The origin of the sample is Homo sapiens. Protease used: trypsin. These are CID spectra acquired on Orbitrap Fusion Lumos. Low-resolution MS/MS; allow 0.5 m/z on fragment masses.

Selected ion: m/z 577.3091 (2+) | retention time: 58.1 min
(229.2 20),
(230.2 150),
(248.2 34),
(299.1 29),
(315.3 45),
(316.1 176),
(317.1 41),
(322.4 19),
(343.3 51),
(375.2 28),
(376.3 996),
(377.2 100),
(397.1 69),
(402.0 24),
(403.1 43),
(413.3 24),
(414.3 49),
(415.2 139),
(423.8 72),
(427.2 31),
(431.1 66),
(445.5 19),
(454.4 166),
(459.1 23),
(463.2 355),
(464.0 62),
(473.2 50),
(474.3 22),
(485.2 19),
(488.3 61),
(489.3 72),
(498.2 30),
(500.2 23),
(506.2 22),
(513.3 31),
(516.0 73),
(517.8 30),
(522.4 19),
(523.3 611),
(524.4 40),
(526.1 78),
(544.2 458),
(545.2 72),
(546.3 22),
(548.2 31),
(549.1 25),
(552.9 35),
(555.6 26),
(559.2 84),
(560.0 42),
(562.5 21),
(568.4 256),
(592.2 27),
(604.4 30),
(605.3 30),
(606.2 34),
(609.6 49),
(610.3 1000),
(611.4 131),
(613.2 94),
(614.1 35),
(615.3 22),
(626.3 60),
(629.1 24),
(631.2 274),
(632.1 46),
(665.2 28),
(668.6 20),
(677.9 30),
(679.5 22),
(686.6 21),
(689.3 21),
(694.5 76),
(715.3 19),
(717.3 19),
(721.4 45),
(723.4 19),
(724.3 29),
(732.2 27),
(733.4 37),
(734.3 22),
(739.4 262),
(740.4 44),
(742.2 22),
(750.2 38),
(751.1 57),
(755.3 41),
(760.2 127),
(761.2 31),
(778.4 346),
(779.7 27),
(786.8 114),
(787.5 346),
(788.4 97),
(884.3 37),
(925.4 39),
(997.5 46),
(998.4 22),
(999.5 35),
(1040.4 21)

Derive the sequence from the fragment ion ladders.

The 2+ precursor at m/z 577.3091 corresponds to a neutral mass of 1152.604 Da.

Reading the y ions from the C-terminus, with water plus a proton (19.018) as the start:
y1 376.3: +357.3 = K(+229.16)
y2 523.3: +147.0 = F
y3 610.3: +87.0 = S
y4 739.4: +129.1 = E
y5 925.4: +186.0 = W
From the last y ion up to MH+: 228.2 = a gap, perhaps D + L/I, or E + V, or M + P, or N + N

The b series is read from the N-terminus and starts from a proton (1.007):
b2 229.2: +228.2 = a gap, perhaps D + L/I, or E + V, or M + P, or N + N
b3 415.2: +186.0 = W
b4 544.2: +129.0 = E
b5 631.2: +87.0 = S
b6 778.4: +147.2 = F
From the final b ion to the whole peptide (MH+ minus water): 357.2 = K(+229.16)

Partial sequence: (228.2 Da)WESFK(tmt).

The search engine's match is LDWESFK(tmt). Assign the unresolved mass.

LD accounts for the 228.2 gap (calc. 228.111).
Total: 1152.602 Da calculated, 1152.604 Da from the precursor.

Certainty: high
Peak labels: 229.2 is b2, 376.3 is y1, 377.2 is y1+i, 397.1 is b3-H2O, 415.2 is b3, 454.4 is y5-H2O^2, 463.2 is y5^2, 523.3 is y2, 524.4 is y2+i, 544.2 is b4, 545.2 is b4+i, 568.4 is precursor-H2O^2, 610.3 is y3, 611.4 is y3+i, 613.2 is b5-H2O, 614.1 is b5-H2O+i, 631.2 is b5, 632.1 is b5+i, 721.4 is y4-H2O, 739.4 is y4, 740.4 is y4+i, 760.2 is b6-H2O, 761.2 is b6-H2O+i, 778.4 is b6, 925.4 is y5